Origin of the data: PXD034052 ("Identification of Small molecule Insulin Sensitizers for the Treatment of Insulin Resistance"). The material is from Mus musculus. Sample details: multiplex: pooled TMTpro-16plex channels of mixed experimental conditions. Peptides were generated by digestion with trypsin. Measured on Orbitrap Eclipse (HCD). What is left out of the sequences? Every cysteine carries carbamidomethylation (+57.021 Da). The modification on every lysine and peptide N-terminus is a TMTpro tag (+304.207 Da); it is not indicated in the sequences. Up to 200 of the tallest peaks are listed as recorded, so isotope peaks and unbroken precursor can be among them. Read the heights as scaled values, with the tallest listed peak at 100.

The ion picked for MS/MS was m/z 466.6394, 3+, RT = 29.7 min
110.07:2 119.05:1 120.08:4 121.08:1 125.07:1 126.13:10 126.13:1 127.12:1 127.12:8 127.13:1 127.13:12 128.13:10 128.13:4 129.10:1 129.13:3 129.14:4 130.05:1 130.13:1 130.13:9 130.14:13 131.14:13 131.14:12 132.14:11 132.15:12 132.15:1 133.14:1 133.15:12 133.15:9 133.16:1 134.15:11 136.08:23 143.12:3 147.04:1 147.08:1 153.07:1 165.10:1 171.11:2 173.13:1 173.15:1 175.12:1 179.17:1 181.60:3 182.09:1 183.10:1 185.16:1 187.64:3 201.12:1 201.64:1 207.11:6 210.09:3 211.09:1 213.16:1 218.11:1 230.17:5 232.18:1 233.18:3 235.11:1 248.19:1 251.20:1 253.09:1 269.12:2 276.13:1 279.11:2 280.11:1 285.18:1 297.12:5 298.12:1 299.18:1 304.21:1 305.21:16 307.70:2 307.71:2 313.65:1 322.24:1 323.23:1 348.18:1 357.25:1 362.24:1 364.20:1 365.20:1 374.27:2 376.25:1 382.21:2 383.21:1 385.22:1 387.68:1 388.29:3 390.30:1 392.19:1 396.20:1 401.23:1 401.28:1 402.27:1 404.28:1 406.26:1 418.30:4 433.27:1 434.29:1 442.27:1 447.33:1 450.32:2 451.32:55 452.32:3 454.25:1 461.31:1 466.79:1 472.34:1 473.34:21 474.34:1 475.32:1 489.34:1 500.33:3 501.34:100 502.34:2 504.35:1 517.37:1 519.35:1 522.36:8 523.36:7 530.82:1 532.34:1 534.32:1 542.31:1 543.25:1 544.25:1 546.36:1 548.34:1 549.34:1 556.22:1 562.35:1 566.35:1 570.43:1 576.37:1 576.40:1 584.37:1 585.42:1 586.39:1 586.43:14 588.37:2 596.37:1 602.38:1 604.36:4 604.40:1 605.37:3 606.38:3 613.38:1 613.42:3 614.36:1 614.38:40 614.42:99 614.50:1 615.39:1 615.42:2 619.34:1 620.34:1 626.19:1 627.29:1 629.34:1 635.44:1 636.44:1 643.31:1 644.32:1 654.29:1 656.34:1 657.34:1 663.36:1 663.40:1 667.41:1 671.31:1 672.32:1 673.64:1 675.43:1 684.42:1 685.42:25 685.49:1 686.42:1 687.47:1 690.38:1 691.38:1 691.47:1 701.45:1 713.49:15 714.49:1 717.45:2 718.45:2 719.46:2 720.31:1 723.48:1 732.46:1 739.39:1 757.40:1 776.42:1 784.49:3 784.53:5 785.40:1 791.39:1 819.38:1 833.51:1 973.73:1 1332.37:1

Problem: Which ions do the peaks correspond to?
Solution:
* 501.34 = b(2)
* 614.42 = b(3)
* 451.32 = y(1)
* 614.38 = y(2)
* 685.42 = y(3)
* 136.08 = imm Y
* 473.34 = a(2)
* 305.21 = cleaved tag
* 713.49 = b(4)
* 586.43 = a(3)
* 131.14 = reporter ion
* 130.14 = reporter ion
* 132.15 = reporter ion
* 127.13 = reporter ion
* 133.15 = reporter ion
* 131.14 = reporter ion
* 134.15 = reporter ion
* 132.14 = reporter ion
* 126.13 = reporter ion
* 128.13 = reporter ion
* 130.13 = reporter ion
* 133.15 = reporter ion
* 127.12 = reporter ion
* 207.11 = int(AY-28)
* 784.53 = b(5)
* 128.13 = reporter ion
* 129.14 = reporter ion
* 129.13 = reporter ion
* 452.32 = y(1) M+1
* 784.49 = y(4)
* 143.12 = int(VA-28)
* 307.70 = y(2)^2
* 615.42 = b(3) M+1
* 502.34 = b(2) M+1
* 374.27 = a(1)
* 171.11 = int(VA)
* 685.49 = a(4)
* 185.16 = int(VI-28)
* 213.16 = int(VI)
* 402.27 = b(1)
* 615.39 = y(2) M+1
* 133.16 = reporter ion
* 667.41 = y(3)-18
* 130.13 = reporter ion
* 132.15 = reporter ion
* 299.18 = y(2)-17^2
* 235.11 = int(AY)
* 686.42 = y(3) M+1
* 434.29 = y(1)-17
* 596.37 = y(2)-18
* 133.14 = reporter ion
* 127.12 = reporter ion
* 714.49 = b(4) M+1
* 127.13 = reporter ion
* 126.13 = reporter ion
* 474.34 = a(2) M+1

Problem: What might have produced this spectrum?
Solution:
* PVIVAYK (good)

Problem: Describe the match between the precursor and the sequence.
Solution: theoretical_mz=466.6386; error=+1.8 ppm.

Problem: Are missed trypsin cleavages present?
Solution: No.

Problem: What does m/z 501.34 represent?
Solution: m/z 501.34: b(2), the first 2 residues (PV), charge 1+.

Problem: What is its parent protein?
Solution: Dolichyl-diphosphooligosaccharide--protein glycosyltransferase subunit 1 (Rpn1, Q91YQ5), residues 408 to 414.